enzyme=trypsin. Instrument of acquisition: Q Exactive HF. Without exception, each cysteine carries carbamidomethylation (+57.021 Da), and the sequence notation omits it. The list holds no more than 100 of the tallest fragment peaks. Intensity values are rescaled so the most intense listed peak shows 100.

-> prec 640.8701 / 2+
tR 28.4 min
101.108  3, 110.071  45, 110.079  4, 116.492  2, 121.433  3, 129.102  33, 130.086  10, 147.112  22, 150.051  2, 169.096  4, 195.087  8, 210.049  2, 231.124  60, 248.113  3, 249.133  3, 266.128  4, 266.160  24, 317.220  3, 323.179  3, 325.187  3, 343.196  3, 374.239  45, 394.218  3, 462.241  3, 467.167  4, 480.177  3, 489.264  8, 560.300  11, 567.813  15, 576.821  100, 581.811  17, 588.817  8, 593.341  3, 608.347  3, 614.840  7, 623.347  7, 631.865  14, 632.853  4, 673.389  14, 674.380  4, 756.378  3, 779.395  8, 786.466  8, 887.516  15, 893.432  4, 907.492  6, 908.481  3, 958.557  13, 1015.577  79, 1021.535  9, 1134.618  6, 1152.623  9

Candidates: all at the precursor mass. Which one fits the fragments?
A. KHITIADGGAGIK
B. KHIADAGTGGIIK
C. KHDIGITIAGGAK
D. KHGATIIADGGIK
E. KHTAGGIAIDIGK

Answer D: KHGATIIADGGIK. Matched b and y ions: 9 for A, 8 for B, 7 for C, 20 for D and 9 for E.

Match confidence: 0.99
Peak annotations: 101.11 (a1); 110.07 (imm(H)); 129.10 (y1-H2O); 130.09 (y1-NH3); 147.11 (y1); 195.09 (internal HG); 249.13 (b2-NH3); 266.16 (b2); 317.22 (y3); 323.18 (b3); 343.20 (internal GATI); 374.24 (y4); 394.22 (b4); 489.26 (y5); 560.30 (y6); 567.81 (b12++); 576.82 (y12++); 608.35 (b6); 631.87 (p-H2O++); 673.39 (y7); 786.47 (y8); 887.52 (y9); 907.49 (b9); 958.56 (y10); 1015.58 (y11); 1021.54 (b11); 1134.62 (b12); 1152.62 (y12)